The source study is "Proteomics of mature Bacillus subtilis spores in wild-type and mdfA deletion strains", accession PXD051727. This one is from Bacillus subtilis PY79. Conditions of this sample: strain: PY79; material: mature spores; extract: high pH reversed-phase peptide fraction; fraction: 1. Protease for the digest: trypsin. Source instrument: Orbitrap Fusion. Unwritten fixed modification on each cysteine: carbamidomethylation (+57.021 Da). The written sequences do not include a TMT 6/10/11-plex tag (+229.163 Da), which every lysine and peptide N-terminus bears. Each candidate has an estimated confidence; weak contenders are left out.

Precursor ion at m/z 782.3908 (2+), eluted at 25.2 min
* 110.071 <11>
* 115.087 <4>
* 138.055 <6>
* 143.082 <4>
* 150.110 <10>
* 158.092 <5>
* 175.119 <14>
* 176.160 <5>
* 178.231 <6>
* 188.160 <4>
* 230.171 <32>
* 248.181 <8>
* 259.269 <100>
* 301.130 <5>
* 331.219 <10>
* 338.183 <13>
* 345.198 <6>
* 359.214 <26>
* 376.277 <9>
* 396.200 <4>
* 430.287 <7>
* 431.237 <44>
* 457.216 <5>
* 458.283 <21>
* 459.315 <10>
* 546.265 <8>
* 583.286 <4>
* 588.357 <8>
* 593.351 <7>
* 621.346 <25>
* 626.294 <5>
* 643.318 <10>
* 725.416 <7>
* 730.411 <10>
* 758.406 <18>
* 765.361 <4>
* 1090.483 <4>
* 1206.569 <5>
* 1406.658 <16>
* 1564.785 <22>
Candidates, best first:
  EVYHYPN[Deamidated]QQR (95%)
Modifications: deamidation on N7
Calculated monoisotopic mass: 1562.7680 Da
Explained intensity: 50%
Bonds covered: 8 of 9
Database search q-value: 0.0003
Protein: Laccase (cotA, P07788)
Ions assigned:
110.071 → H immonium
158.092 → y1-NH3
175.119 → y1
230.171 → whole tag
301.130 → YH internal
331.219 → a1
359.214 → b1
430.287 → a2
431.237 → y3
458.283 → b2
546.265 → y4
593.351 → a3
621.346 → b3
626.294 → y5-NH3
643.318 → y5
730.411 → a4
758.406 → b4